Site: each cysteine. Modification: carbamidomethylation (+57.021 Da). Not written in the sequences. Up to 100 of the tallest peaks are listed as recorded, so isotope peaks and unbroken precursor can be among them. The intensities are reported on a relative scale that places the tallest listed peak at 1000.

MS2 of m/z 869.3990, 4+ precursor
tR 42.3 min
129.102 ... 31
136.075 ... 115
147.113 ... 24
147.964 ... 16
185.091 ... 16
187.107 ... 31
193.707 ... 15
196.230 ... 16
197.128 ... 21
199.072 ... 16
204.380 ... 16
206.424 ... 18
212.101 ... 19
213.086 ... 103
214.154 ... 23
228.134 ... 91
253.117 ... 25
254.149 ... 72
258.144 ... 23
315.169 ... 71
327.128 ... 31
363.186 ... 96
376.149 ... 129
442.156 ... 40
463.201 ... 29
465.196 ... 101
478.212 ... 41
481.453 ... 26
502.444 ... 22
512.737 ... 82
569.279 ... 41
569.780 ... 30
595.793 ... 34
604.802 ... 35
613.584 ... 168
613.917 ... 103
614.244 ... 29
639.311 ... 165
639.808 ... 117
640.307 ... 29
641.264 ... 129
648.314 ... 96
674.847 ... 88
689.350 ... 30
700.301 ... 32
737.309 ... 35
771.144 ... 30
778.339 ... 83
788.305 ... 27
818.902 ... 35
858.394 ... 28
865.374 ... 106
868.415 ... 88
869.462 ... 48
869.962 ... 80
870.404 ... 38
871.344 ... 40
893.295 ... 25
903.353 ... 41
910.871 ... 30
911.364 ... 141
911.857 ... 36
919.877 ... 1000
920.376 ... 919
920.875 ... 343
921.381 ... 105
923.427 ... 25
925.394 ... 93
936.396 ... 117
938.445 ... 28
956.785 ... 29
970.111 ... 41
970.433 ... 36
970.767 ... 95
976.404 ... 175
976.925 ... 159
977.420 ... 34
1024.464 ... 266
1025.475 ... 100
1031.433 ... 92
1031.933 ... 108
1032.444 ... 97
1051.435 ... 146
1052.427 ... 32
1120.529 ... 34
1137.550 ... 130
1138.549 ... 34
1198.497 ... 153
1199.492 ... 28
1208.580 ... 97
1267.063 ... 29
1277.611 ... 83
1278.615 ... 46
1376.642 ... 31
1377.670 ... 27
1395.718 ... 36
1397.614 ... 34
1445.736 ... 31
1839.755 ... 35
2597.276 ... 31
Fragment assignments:
- y1 +K, 147.113
- y3 +SE, 363.186
- y4 +D, 478.212
- y5 +Y, 641.264
- y6 +H, 778.339
- y7 +S, 865.374
- y8 +A, 936.396
- y9 +D, 1051.435
- y10 +F, 1198.497
- y12 +AQ, 1397.614
- y15 2+ +NDD, 871.344
- y16 2+ +P, 919.877
- y16 3+, 613.584
- y17 2+ +L, 976.404
- b8, 925.394
- b8 2+, 463.201
- b9 +V, 1024.464
- b9 2+, 512.737
- b10 +I, 1137.550
- b10 2+, 569.279
- b11 +A, 1208.580
- b11 2+, 604.802
- b12 2+ +S, 648.314
- y1-H2O, 129.102
- y2-H2O, 258.144
- y16-H2O 2+, 910.871
- y16-NH3 2+, 911.364
- y18-H2O 2+, 1031.433
- b10-NH3, 1120.529
- b11-H2O 2+, 595.793
- b12-H2O, 1277.611
- b12-H2O 2+, 639.311
- b13-NH3, 1377.670
- int SV, 187.107
- int PN, 212.101
- int VQ, 228.134
- int PND, 327.128
- int PNDD, 442.156
- immonium Y, 136.075
- b10 2+ iso1, 569.780
- y16 3+ iso1, 613.917
- b12-H2O 2+ iso1, 639.808
- b12-H2O 2+ iso2, 640.307
- y16-NH3 2+ iso1, 911.857
- y16 2+ iso1, 920.376
- y16 2+ iso2, 920.875
- y16 2+ iso3, 921.381
- b9 iso1, 1025.475
- y18-H2O 2+ iso1, 1031.933
- b10 iso1, 1138.549
- y10 iso1, 1199.492
- b12-H2O iso1, 1278.615
Peptide matches:
- TSDEQNHLVIASVQLPNDDAQFDASHYDSEK as its M+1 isotope: 90%
PTMs: none; Explained intensity: 74%; Bond coverage: 18 of 30; From protein: Histone-binding protein RBBP4 (RBBP4, Q09028); Organism: Homo sapiens; Order not shown by the fragments: T1-L8, V13-Q14, N17-D19, A20-Q21, S29-E30

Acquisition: Species sampled: Homo sapiens. Fragmentation by HCD.